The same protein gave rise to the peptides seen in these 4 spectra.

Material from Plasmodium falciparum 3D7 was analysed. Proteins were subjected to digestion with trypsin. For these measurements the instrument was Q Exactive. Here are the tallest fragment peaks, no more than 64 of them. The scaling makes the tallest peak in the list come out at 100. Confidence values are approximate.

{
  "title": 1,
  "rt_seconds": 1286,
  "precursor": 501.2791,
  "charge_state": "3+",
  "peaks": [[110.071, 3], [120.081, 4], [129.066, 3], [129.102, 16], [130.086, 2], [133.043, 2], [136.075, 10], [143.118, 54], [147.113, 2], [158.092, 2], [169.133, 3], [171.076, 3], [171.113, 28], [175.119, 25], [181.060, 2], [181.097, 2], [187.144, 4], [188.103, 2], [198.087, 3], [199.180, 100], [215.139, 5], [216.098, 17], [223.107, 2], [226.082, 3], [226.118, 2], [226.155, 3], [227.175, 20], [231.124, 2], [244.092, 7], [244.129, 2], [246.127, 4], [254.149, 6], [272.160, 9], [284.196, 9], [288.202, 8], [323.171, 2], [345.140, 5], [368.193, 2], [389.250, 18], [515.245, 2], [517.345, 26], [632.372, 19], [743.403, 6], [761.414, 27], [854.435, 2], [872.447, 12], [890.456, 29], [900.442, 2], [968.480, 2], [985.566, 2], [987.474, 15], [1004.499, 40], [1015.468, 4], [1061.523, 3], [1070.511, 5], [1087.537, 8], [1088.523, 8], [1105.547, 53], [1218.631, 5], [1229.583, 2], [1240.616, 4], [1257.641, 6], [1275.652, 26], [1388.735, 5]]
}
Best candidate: LLGLTNEEDKTIR, 0.99
Labelled peaks:
143.118: internal-LG-CO
158.092: y1-NH3
171.113: internal-LG
175.119: y1
187.144: internal-LT-CO
188.103: internal-TN-CO
198.087: internal-TN-H2O
199.180: a2
215.139: internal-LT
216.098: internal-TN
226.082: internal-NE-H2O
227.175: b2
244.092: internal-NE
244.129: internal-DK
254.149: internal-GLT-H2O
272.160: internal-GLT
284.196: b3
288.202: y2
345.140: internal-TNE
389.250: y3
517.345: y4
632.372: y5
743.403: y6-H2O
761.414: y6
872.447: y7-H2O
890.456: y7
987.474: y8-NH3
1004.499: y8
1087.537: y9-H2O
1088.523: y9-NH3
1105.547: y9
1218.631: y10
1257.641: y11-H2O
1275.652: y11
1388.735: y12

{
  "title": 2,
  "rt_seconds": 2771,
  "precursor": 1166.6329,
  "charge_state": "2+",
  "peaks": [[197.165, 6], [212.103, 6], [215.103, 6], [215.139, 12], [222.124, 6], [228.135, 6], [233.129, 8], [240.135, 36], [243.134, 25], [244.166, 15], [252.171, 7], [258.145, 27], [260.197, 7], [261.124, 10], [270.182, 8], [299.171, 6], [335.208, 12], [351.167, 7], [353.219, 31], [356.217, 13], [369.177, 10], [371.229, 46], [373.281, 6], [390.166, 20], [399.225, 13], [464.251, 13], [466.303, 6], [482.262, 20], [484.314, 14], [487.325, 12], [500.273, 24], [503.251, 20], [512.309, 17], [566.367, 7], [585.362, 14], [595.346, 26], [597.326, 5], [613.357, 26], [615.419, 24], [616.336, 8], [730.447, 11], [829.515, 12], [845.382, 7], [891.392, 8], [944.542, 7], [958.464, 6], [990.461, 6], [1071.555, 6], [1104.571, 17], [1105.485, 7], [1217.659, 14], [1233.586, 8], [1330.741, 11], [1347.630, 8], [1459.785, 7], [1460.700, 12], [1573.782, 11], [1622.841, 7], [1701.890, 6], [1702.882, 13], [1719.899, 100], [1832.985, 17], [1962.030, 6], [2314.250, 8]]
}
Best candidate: EKLELPYELLC(cam)DVDKNLLK, 0.90
Labelled peaks:
215.103: internal-DV
215.139: internal-LE-CO
228.135: internal-NL
233.129: internal-PY-CO
240.135: b2-H2O
243.134: internal-LE
258.145: b2
260.197: y2
261.124: internal-PY
353.219: b3-H2O
356.217: internal-LEL
371.229: b3
373.281: y3
390.166: internal-PYE
482.262: b4-H2O
484.314: internal-KLEL
487.325: y4
500.273: b4
503.251: internal-ELPY
585.362: a5
595.346: b5-H2O
613.357: b5
615.419: y5
616.336: internal-PYELL
730.447: y6
829.515: y7
944.542: y8
1104.571: y9
1217.659: y10
1330.741: y11
1459.785: y12
1622.841: y13
1701.890: y14-H2O
1702.882: y14-NH3
1719.899: y14
1832.985: y15
1962.030: y16

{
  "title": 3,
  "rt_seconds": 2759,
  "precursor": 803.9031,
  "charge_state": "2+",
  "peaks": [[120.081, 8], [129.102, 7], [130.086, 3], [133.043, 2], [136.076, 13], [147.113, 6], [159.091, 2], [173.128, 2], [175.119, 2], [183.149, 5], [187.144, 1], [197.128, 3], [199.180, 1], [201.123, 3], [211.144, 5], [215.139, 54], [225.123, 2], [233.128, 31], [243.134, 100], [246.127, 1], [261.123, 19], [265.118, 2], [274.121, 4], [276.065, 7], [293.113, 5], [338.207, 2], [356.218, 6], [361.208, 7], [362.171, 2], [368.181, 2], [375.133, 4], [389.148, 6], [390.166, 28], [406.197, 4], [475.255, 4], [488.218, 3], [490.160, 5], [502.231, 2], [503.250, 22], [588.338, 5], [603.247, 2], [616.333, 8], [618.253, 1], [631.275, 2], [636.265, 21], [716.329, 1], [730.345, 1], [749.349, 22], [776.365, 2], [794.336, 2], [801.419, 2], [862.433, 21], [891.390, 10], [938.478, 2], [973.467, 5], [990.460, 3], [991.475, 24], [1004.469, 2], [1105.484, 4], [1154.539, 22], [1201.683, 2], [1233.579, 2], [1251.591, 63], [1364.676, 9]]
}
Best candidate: LELPYELLC(cam)DVDK, 0.99
Labelled peaks:
129.102: y1-H2O
130.086: y1-NH3
133.043: imm(C(cam))
136.076: imm(Y)
147.113: y1
183.149: internal-LP-CO
211.144: internal-LP
215.139: a2
225.123: b2-H2O
233.128: internal-PY-CO
243.134: b2
246.127: internal-LC(cam)-CO
261.123: internal-PY
265.118: internal-YE-CO
274.121: internal-LC(cam)
276.065: internal-C(cam)D
293.113: internal-YE
338.207: b3-H2O
356.218: b3
361.208: y3
375.133: internal-C(cam)DV
389.148: internal-LC(cam)D
390.166: internal-PYE
406.197: internal-YEL
488.218: internal-LC(cam)DV
490.160: internal-C(cam)DVD
502.231: internal-LLC(cam)D
503.250: internal-ELPY
588.338: a5
616.333: b5
618.253: y5-H2O
636.265: y5
749.349: y6
776.365: internal-PYELLC(cam)
862.433: y7
973.467: y8-H2O
991.475: y8
1154.539: y9
1233.579: y10-H2O
1251.591: y10
1364.676: y11

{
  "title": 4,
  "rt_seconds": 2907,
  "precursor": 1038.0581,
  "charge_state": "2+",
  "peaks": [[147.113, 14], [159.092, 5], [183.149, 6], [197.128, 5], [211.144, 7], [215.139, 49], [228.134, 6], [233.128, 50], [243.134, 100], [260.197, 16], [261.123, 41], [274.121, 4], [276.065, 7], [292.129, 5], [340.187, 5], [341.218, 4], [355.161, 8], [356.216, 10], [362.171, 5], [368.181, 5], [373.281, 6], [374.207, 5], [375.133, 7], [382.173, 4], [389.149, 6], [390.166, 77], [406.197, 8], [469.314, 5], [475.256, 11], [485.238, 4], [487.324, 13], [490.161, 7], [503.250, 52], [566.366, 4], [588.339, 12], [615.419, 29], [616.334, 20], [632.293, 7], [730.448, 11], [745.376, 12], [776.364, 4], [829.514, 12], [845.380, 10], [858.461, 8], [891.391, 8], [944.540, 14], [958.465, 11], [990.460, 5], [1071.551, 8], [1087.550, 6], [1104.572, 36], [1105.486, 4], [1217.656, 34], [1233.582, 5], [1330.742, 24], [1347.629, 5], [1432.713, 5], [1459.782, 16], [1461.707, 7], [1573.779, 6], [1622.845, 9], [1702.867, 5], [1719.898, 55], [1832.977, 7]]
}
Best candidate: LELPYELLC(cam)DVDKNLLK, 0.99
Labelled peaks:
147.113: y1
183.149: internal-LP-CO
211.144: internal-LP
215.139: a2
228.134: internal-NL
233.128: internal-PY-CO
243.134: b2
260.197: y2
261.123: internal-PY
274.121: internal-LC(cam)
276.065: internal-C(cam)D
340.187: internal-ELP
341.218: internal-NLL
356.216: b3
373.281: y3
374.207: internal-LPY
375.133: internal-C(cam)DV
389.149: internal-LC(cam)D
390.166: internal-PYE
406.197: internal-YEL
469.314: y4-H2O
487.324: y4
490.161: internal-C(cam)DVD
503.250: internal-ELPY
588.339: a5
615.419: y5
616.334: b5
730.448: y6
745.376: b6
776.364: internal-PYELLC(cam)
829.514: y7
858.461: b7
944.540: y8
1087.550: y9-NH3
1104.572: y9
1217.656: y10
1330.742: y11
1459.782: y12
1622.845: y13
1719.898: y14
1832.977: y15

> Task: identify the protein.
Peroxiredoxin (PF3D7_1027300, Q8IJD0).

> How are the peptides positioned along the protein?
EKLELPYELLCDVDKNLLK (93-111), LELPYELLCDVDK (95-107), LELPYELLCDVDKNLLK (95-111), LLGLTNEEDKTIR (112-124).

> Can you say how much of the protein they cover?
The sequence coverage is 32 of 393 residues, equal to 8%.